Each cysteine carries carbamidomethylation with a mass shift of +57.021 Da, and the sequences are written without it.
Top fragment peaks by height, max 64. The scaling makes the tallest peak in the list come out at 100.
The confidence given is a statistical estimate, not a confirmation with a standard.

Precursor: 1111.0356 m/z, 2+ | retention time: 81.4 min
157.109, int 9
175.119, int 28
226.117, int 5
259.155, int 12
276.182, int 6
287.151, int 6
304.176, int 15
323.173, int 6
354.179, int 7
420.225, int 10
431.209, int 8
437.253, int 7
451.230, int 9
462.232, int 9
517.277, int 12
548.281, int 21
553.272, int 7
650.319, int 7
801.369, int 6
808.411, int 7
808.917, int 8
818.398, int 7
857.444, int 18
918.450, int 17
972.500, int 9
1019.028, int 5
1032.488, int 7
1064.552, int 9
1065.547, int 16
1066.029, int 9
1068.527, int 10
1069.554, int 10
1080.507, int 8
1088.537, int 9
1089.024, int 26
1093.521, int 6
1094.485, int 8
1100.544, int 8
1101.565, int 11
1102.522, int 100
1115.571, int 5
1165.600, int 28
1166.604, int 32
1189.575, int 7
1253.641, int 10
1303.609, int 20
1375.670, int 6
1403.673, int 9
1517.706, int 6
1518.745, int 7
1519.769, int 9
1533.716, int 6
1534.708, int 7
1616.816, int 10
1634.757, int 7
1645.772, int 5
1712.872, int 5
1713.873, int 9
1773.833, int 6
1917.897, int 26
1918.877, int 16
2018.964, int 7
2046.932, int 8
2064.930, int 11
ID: RFPWTTENTGNVNQQCIR, 0.99
Modifications: only the fixed ones
Formula: C94H145N31O30S
Calculated mass: 2220.0494 Da
Precursor error: +3.2 ppm
Bond coverage: 12 of 17
Taxon: Homo sapiens
Precursor neutral mass: 2220.057 Da
Fragment annotation: {"1102.52": "parent-NH3++", "175.12": "y1+", "1917.90": "y16+", "1303.61": "y11+", "918.45": "b7+", "304.18": "b2+", "2064.93": "y17+", "1088.54": "y9+", "157.11": "y1-H2O+", "1403.67": "b12+", "431.21": "y3-NH3+", "2046.93": "b17+", "1189.58": "y10+", "2018.96": "a17+", "818.40": "y6+", "1032.49": "b8+", "1634.76": "y14+", "1534.71": "y13+ isotope", "287.15": "b2-NH3+", "1533.72": "y13+", "276.18": "a2+", "801.37": "y6-NH3+", "1375.67": "a12+", "1517.71": "b13+", "1773.83": "b15+", "1645.77": "b14+"}

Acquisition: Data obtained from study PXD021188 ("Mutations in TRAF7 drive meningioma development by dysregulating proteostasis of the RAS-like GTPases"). The origin of the sample is Homo sapiens. The sample: material: primary meningeal cells; extract: tryptic digest, total proteome. enzyme=trypsin. The peptides were measured on Q Exactive HF.